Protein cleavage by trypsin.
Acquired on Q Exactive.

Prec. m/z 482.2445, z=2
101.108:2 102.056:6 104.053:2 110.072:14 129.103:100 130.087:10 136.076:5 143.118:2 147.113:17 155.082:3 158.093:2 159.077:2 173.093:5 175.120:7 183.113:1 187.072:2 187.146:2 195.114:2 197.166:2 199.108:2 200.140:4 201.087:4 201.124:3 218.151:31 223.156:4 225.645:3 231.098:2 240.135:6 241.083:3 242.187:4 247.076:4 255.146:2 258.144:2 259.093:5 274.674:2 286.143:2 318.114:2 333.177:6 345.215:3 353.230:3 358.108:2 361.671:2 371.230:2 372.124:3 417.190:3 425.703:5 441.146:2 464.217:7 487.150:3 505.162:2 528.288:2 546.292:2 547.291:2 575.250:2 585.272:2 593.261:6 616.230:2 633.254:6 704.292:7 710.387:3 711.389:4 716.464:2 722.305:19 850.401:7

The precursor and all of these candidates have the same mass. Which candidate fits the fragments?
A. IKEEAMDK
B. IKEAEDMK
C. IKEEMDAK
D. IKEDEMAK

C, which is IKEEMDAK.

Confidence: near certain
Assigned peaks: 147.113 (y1); 218.151 (y2); 333.177 (y3); 464.217 (y4); 593.261 (y5); 722.305 (y6); 850.401 (y7); 425.703 (y7 2+); 242.187 (b2); 371.230 (b3); 129.103 (y1-H2O); 130.087 (y1-NH3); 200.140 (y2-H2O); 201.124 (y2-NH3); 575.250 (y5-H2O); 704.292 (y6-H2O); 417.190 (y7-NH3 2+); 318.114 (MDA internal); 505.162 (EEMD internal); 101.108 (immonium K); 102.056 (immonium E); 104.053 (immonium M)